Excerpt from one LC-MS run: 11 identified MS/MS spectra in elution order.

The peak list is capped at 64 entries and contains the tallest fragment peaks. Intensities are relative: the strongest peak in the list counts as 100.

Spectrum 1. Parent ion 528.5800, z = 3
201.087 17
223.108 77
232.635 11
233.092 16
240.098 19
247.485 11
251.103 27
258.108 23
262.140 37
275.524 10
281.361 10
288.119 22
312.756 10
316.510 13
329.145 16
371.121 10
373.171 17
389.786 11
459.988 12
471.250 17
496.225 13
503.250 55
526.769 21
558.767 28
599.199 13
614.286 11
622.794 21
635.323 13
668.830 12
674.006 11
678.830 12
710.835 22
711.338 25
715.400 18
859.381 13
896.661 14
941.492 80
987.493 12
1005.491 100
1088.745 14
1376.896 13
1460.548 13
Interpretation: YSAEQPEM(+15.99)KLEDK
Assignment confidence: 90%
Not ruled out: -
Matched peaks:
1005.491: y8
941.492: y8-CH4SO
223.108: a2
503.250: y8++
262.140: y2
558.767: y9-NH3++
251.103: b2
711.338: y12++ 13C
258.108: internal EQ
288.119: internal SAE
710.835: y12++
622.794: y10-H2O++
240.098: internal EQ-H2O
715.400: y6-CH4SO
201.087: internal AE
373.171: y3-H2O
471.250: y8-CH4SO++
329.145: internal AEQ
233.092: b2-H2O

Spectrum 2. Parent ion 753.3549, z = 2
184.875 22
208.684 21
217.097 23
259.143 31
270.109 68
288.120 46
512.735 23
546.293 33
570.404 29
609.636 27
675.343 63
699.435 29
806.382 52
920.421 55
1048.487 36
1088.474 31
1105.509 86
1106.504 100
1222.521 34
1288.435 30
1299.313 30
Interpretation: ASEIGQNMGVQTDR
Assignment confidence: 90%
Not ruled out: -
Matched peaks:
1106.504: y10 13C
1105.509: y10
270.109: b3-H2O
675.343: y6
920.421: y8
806.382: y7
288.120: b3
1048.487: y9
1088.474: y10-NH3

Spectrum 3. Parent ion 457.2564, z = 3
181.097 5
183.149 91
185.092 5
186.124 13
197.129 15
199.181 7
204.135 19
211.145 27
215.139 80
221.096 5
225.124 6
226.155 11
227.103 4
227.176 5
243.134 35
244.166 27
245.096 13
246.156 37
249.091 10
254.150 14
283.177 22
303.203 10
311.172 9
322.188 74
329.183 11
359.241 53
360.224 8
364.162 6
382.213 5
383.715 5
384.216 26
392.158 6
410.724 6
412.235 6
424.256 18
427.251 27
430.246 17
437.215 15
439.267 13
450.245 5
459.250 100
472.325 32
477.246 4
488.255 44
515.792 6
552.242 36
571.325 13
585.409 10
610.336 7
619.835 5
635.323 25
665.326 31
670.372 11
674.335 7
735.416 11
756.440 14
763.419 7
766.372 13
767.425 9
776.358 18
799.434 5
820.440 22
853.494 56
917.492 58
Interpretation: IEPLPGKFPM(+15.99)PK
Assignment confidence: 99%
Not ruled out: -
Matched peaks:
459.250: y8++
215.139: a2
917.492: y8
853.494: y8-CH4SO
488.255: y4
243.134: b2
244.166: y2
427.251: y8-CH4SO++
635.323: y5
820.440: y7
283.177: internal PGK
424.256: y4-CH4SO
430.246: internal PGKF
756.440: y7-CH4SO
571.325: y5-CH4SO
226.155: y2-H2O
763.419: y6
674.335: internal PGKFPM(+15.99)
410.724: y7++
515.792: y9++
225.124: b2-H2O
619.835: y11-H2O++
382.213: y6++

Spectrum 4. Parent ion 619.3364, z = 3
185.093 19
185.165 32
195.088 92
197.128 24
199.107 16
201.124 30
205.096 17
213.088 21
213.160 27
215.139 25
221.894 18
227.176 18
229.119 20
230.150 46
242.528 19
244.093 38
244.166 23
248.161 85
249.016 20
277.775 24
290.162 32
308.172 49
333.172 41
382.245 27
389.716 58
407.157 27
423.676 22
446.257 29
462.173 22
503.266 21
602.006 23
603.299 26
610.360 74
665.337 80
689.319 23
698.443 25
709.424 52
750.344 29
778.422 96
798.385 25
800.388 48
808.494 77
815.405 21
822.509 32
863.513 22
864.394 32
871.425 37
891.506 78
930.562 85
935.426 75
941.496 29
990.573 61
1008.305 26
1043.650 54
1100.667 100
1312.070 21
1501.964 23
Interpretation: VPGKVVEVLANDNQM(+15.99)VK
Assignment confidence: 90%
Not ruled out: -
Matched peaks:
808.494: b8
935.426: y8
709.424: b7
800.388: y7-CH4SO
871.425: y8-CH4SO
864.394: y7
750.344: y6
382.245: b4
197.128: b2
503.266: y4-H2O

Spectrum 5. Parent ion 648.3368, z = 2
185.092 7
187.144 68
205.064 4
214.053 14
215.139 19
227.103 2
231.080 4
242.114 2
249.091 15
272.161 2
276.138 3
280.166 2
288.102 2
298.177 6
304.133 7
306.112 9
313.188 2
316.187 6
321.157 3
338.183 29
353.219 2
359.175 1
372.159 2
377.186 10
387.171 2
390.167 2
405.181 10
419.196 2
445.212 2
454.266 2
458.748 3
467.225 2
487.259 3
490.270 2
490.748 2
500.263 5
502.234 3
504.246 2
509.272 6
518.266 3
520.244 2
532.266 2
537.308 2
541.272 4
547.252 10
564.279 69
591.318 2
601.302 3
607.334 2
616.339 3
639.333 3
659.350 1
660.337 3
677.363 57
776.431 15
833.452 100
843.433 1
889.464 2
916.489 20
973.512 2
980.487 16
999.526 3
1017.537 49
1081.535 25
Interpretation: TITM(+15.99)GVLPEYR
Assignment confidence: 99%
Not ruled out: -
Matched peaks:
833.452: y7
564.279: y4
187.144: a2
677.363: y5
1017.537: y9-CH4SO
338.183: y2
1081.535: y9
916.489: y8-CH4SO
215.139: b2
980.487: y8
249.091: internal TM(+15.99)
776.431: y6
547.252: y4-NH3
405.181: internal TM(+15.99)GV
306.112: internal TM(+15.99)G
304.133: internal M(+15.99)GV
316.187: b3
298.177: b3-H2O
509.272: y9-CH4SO++
541.272: y9++
231.080: internal TM(+15.99)-H2O
205.064: internal M(+15.99)G
321.157: y2-NH3
601.302: b6-H2O
639.333: parent-H2O++
458.748: y8-CH4SO++
616.339: parent-CH4SO++
660.337: y5-NH3
502.234: b5-H2O
227.103: internal PE
390.167: internal PEY
490.748: y8++
532.266: y9-H2O++
288.102: internal TM(+15.99)G-H2O
445.212: b4-H2O
467.225: y3
520.244: b5
419.196: internal ITM(+15.99)G
659.350: y5-H2O

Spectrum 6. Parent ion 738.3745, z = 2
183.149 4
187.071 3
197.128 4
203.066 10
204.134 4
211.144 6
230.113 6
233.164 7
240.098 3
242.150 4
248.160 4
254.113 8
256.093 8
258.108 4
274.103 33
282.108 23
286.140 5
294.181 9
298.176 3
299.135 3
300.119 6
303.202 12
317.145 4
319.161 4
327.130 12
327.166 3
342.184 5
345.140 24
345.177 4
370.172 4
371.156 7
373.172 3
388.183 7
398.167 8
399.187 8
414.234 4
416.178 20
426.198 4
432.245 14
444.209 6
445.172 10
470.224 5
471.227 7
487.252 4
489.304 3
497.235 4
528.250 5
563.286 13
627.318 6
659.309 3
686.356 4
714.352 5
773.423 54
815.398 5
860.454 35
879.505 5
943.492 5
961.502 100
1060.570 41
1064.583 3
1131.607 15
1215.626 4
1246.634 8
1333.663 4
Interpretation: AASDAVTSPLMEGVK
Assignment confidence: 99%
Not ruled out: -
Matched peaks:
961.502: y9
773.423: y7
1060.570: y10
860.454: y8
274.103: internal ASD
345.140: b4
416.178: b5
1131.607: y11
432.245: y4
563.286: y5
327.130: b4-H2O
303.202: y3
203.066: internal SD
256.093: internal ASD-H2O
398.167: b5-H2O
1246.634: y12
388.183: a5
471.227: internal PLME
230.113: b3
211.144: internal PL
627.318: internal PLMEGV
943.492: y9-H2O
342.184: internal PLM
286.140: internal DAV
528.250: internal PLMEG
1333.663: y13
497.235: b6-H2O
183.149: internal PL-CO
414.234: y4-H2O
317.145: a4
298.176: internal SPL
187.071: internal DA
373.172: internal SDAV

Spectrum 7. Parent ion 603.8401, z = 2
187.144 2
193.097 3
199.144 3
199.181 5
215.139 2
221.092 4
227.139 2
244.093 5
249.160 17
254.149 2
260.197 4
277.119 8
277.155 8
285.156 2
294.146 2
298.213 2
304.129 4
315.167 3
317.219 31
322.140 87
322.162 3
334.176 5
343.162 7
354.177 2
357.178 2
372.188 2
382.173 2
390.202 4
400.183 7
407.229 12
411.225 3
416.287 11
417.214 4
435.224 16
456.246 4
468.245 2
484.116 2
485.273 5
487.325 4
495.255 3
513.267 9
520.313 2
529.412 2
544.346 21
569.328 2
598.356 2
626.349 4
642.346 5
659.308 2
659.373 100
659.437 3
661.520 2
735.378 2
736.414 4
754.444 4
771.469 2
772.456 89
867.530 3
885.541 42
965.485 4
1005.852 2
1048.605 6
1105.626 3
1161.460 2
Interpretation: TLAAQLYGELK
Assignment confidence: 90%
Not ruled out: -
Matched peaks:
485.273: b5
260.197: y2
1105.626: y10
215.139: b2
468.245: b5-NH3
598.356: b6
187.144: a2
Likely interfering peptide: TGYLINGAVGLK, charge 2, m/z 603.35; its peaks: y3 317.219, b3 322.140, y4 416.287, b4 435.224, y5 487.325, y6 544.346, y8 771.469

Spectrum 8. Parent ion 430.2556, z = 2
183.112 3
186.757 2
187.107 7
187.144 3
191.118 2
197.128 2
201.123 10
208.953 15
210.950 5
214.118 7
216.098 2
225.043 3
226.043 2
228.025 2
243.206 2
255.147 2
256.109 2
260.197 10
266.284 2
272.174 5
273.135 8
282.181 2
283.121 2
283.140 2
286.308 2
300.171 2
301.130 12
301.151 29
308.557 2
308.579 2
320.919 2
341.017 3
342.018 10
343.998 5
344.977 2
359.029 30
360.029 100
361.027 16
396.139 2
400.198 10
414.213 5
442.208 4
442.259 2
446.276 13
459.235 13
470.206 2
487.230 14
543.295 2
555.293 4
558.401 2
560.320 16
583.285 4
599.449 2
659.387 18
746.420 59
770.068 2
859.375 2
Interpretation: ISVNWLK
Assignment confidence: 99%
Not ruled out: -
Matched peaks:
746.420: y6
301.151: internal SVN
659.387: y5
560.320: y4
487.230: internal SVNW
446.276: y3
260.197: y2
400.198: internal VNW
201.123: b2
414.213: internal NWL
583.285: b5-NH3
183.112: b2-H2O
282.181: b3-H2O
283.140: internal SVN-H2O
543.295: y4-NH3

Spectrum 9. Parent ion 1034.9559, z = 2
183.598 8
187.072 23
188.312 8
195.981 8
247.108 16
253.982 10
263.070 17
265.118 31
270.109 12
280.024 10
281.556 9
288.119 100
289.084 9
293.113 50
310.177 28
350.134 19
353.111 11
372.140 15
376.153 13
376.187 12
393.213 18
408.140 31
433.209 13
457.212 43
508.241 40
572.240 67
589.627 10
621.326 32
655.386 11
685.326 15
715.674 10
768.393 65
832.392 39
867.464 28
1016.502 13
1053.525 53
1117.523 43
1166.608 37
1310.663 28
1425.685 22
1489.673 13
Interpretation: TGEYEDGSLGEVFIDM(+15.99)YK
Assignment confidence: 90%
Not ruled out: -
Matched peaks:
288.119: b3
572.240: y4
768.393: y6-CH4SO
1053.525: y9-CH4SO
457.212: y3
1117.523: y9
508.241: y4-CH4SO
832.392: y6
1166.608: y10-CH4SO
621.326: y5-CH4SO
408.140: internal YED
1310.663: y12-CH4SO
310.177: y2
867.464: y7-CH4SO
1425.685: y13-CH4SO
350.134: internal GEY
393.213: y3-CH4SO
685.326: y5
433.209: internal GEVF
376.153: internal IDM(+15.99)
376.187: internal EVF
270.109: b3-H2O

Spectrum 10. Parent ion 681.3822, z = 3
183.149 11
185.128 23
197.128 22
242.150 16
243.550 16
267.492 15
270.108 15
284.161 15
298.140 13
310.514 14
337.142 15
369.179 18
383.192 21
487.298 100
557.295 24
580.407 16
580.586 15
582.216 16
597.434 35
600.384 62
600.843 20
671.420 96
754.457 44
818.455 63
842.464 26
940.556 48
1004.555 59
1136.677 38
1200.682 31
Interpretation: IADTVGIATPVSVM(+15.99)ALGAALR
Assignment confidence: 90%
Not ruled out: -
Matched peaks:
487.298: y5
671.420: y7
818.455: y8
600.384: y6
1004.555: y10
940.556: y10-CH4SO
754.457: y8-CH4SO
1136.677: y12-CH4SO
1200.682: y12
842.464: b9
557.295: b6
185.128: b2
197.128: internal PV
383.192: b4-H2O
600.843: y12++
242.150: internal GIA
284.161: internal PVS

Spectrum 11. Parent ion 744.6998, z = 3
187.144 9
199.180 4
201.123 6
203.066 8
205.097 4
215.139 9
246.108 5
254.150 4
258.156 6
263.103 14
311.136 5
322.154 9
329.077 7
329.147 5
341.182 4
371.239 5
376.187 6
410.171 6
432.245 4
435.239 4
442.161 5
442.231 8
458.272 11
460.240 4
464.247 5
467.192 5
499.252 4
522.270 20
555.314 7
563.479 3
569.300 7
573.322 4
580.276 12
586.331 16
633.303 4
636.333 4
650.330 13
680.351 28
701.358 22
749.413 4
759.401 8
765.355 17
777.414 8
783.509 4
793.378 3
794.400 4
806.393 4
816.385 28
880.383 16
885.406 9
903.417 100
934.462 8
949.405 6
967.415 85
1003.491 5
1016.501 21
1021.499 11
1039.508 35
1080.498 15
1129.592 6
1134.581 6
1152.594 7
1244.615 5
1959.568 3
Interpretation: LTGSTLGFFDLISDDQSIM(+15.99)R
Assignment confidence: 99%
Not ruled out: -
Matched peaks:
903.417: y8-CH4SO
967.415: y8
1039.508: b10
816.385: y7-CH4SO
701.358: y6-CH4SO
1016.501: y9-CH4SO
522.270: y4
765.355: y6
880.383: y7
586.331: y5-CH4SO
1080.498: y9
263.103: internal FD
650.330: y5
1021.499: b10-H2O
458.272: y4-CH4SO
187.144: a2
322.154: y2
215.139: b2
759.401: b8-H2O
777.414: b8
442.231: b5-H2O
203.066: internal SD
555.314: b6-H2O
1152.594: b11
258.156: y2-CH4SO
376.187: internal FDL
949.405: y8-H2O
410.171: internal FFD
1134.581: b11-H2O
201.123: internal IS
1244.615: y11-CH4SO
467.192: internal GFFD
246.108: internal TGS
371.239: y3-CH4SO
341.182: b4-H2O
633.303: y5-NH3
254.150: b3-H2O
573.322: b6
460.240: b5
435.239: y3
205.097: internal GF
432.245: a5

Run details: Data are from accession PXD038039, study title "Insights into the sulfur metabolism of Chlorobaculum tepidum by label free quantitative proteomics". Species: Chlorobaculum tepidum TLS. The sample: material: extracellular sulfur globules; time: 40 hours post incubation. Digested with trypsin. How were the ions fragmented? By HCD.